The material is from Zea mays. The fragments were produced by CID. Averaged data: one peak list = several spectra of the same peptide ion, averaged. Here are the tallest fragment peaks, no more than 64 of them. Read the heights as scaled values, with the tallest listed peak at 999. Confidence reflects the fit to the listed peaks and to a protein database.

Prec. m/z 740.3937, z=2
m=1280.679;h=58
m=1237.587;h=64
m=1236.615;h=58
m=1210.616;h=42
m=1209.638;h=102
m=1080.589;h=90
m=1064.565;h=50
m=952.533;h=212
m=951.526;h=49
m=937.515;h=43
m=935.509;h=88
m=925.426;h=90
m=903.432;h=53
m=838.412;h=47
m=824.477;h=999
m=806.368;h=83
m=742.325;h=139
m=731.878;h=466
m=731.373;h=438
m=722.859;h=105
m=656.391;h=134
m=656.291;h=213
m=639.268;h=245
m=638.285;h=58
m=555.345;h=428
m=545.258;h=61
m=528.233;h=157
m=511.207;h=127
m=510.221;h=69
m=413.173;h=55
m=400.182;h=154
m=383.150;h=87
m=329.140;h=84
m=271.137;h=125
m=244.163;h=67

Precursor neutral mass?
Using (m/z − 1.00728) × 2, the mass is 1478.773 Da.

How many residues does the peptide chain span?
Number of residues: 14.

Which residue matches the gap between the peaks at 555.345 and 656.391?
The difference is 101.046, which corresponds to threonine (T), residue mass 101.048.

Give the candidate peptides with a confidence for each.
QAAEQQPATPTLPK
P(correct): 99%

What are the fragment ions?
- y(2), 244.16
- y(5), 555.35
- y(6), 656.39
- y(8), 824.48
- y(9), 952.53
- y(10), 1080.59
- y(11), 1209.64
- y(12), 1280.68
- b(3), 271.14
- b(4), 400.18
- b(5), 528.23
- b(6), 656.29
- b(9), 925.43
- b(12), 1236.62
- y(9)-NH3, 935.51
- b(4)-NH3, 383.15
- b(5)-H2O, 510.22
- b(5)-NH3, 511.21
- b(6)-H2O, 638.29
- b(6)-NH3, 639.27
- b(8)-H2O, 806.37
- parent-H2O 2+, 731.37
- parent-NH3 2+, 731.88
- int(AEQ), 329.14

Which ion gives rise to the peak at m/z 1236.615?
The peak at m/z 1236.615 is b(12): the first 12 residues (QAAEQQPATPTL), charge 1+.

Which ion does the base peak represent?
m/z 824.477: y(8), the last 8 residues (PATPTLPK), charge 1+.

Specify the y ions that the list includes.
y2, y5, y6, y8, y9, y10, y11 and y12.